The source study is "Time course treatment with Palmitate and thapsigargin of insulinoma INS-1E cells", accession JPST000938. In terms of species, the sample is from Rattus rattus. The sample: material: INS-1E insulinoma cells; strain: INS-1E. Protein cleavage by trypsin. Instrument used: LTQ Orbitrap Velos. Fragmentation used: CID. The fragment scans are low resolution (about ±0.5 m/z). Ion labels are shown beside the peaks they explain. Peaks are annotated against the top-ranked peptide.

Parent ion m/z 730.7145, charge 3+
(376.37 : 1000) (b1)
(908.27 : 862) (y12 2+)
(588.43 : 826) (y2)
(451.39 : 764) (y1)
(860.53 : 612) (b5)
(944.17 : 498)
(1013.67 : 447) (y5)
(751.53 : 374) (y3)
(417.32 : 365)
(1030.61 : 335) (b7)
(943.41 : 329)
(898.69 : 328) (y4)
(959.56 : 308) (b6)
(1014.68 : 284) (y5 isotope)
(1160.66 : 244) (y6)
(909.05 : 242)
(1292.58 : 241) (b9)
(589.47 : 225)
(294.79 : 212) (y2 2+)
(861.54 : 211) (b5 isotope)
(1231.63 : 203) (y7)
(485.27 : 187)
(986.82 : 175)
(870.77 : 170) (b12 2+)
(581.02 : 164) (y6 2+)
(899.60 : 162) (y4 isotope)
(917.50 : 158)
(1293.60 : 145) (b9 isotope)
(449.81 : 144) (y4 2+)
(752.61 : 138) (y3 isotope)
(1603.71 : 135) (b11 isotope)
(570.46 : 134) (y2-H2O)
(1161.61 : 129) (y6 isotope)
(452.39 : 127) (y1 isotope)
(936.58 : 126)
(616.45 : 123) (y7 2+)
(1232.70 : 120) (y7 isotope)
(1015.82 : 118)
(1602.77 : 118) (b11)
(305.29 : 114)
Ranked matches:
1. (+304.21)-APEEEVAFDFYHK(+304.21), 0.99
Mass error: -1.7 ppm; Intensity explained: 78%; Cleavages seen: 9 of 12; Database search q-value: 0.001; Neutral mass: 2189.122 Da; Residues the ladder does not order: P2-E5